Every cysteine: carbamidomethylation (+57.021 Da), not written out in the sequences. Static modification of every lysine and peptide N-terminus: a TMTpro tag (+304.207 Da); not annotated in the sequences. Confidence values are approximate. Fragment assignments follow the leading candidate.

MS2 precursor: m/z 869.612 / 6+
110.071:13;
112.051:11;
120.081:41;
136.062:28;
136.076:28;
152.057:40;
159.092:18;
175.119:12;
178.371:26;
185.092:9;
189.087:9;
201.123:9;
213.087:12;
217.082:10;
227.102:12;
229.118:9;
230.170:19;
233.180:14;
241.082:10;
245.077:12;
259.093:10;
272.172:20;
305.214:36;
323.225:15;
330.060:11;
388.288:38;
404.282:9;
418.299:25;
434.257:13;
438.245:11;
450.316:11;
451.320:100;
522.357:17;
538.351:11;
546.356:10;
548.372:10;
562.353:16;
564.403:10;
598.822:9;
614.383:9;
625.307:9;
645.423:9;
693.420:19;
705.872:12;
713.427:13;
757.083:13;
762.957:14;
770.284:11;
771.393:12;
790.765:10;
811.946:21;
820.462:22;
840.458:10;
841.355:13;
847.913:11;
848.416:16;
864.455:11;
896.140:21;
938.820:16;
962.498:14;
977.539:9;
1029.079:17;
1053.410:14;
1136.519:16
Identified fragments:
| m/z | ion |
|---|---|
| 175.119 | y1 +R |
| 272.172 | y2 +P |
| 598.822 | y7^2 |
| 705.872 | y9^2 +VD |
| 811.946 | y11^2 +VI |
| 418.299 | b1 +L |
| 546.356 | b2 +Q |
| 645.423 | b3 +V |
| 1029.079 | b12^2 |
| 757.083 | b14^3 +PD |
| 790.765 | b15^3 +T |
| 938.820 | b18^3 +WEE |
| 962.498 | b19^3 +A |
| 438.245 | y4-H3PO4 |
| 713.427 | y10-H3PO4^2 |
| 762.957 | y11-H3PO4^2 |
| 110.071 | H immonium |
| 159.092 | W immonium |
| 305.214 | cleaved tag |
Proposed sequence: LQVLDQELEHKDPDTWEEATSEDSSVVIVDVKEPS[Phospho]PR
Chance of being right: 0.90
Mods: phosphorylation on S35
Chemical formula: C206[13C]21H363N50[15N]6O80P
Theoretical neutral mass: 5211.6322 Da
Matched intensity: 28%
Backbone bonds with an ion: 13 of 36
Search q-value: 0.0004
Precursor neutral mass: 5211.628 Da

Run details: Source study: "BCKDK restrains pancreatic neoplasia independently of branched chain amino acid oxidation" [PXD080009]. The analysed material came from Mus musculus. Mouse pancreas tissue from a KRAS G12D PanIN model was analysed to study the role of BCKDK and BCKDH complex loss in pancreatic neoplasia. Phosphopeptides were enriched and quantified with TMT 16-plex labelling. The sample: material: pancreas tissue; extract: phosphopeptide enrichment (Fe-NTA). Proteolysis: trypsin. The instrument was Orbitrap Fusion Lumos, and the fragmentation method was HCD.